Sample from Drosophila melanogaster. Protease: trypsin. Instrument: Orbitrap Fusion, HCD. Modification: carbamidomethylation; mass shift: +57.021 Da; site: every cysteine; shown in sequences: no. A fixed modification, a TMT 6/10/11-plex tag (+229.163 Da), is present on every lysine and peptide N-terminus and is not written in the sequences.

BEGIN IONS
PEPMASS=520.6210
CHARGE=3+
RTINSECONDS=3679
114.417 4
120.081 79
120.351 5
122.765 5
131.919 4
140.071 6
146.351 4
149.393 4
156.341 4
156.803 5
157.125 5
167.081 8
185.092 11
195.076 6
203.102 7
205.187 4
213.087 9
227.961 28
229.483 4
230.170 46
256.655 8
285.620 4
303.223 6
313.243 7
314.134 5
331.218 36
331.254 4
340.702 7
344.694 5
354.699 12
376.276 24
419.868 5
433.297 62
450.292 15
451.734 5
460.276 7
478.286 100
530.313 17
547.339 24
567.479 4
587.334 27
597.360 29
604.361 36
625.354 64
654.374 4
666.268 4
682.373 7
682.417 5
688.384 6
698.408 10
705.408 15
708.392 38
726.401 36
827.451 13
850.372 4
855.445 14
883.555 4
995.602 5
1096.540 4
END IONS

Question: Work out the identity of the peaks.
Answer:
120.08	imm(F)
230.17	intact tag
303.22	a1+
331.22	b1+
344.69	y5-NH3++
376.28	y1+
433.30	y2+
450.29	a2+
460.28	b2-H2O+
478.29	b2+
530.31	y3-NH3+
547.34	y3+
587.33	y4-NH3+
597.36	a3+
604.36	y4+
625.35	b3+
688.38	y5-NH3+
698.41	a4+
705.41	y5+
708.39	b4-H2O+
726.40	b4+
827.45	a5+
855.45	b5+

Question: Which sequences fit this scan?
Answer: TFFTETGNGK, high

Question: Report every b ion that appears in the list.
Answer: b1, b2, b3, b4 and b5.